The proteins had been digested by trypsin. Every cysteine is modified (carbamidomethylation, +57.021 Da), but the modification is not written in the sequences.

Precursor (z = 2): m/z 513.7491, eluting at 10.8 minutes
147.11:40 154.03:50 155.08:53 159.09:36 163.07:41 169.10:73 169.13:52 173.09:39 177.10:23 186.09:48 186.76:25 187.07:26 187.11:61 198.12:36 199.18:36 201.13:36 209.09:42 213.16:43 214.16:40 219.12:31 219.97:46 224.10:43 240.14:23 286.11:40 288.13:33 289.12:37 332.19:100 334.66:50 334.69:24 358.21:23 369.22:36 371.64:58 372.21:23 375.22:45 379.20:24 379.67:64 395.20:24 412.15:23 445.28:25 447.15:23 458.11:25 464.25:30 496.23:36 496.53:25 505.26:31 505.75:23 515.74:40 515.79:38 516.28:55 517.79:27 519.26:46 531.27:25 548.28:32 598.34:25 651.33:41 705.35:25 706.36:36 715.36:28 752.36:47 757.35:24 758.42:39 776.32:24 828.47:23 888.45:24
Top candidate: EGFTM(+15.99)IGQK (confidence 90%)
Theoretical neutral mass: 1025.4852 Da | Order not fixed by the main ion series: E1-G2, F3-M5, G7-Q8
Assigned peaks: {"147.11": "y(1)+", "187.07": "b(2)+", "332.19": "y(3)+", "445.28": "y(4)+"}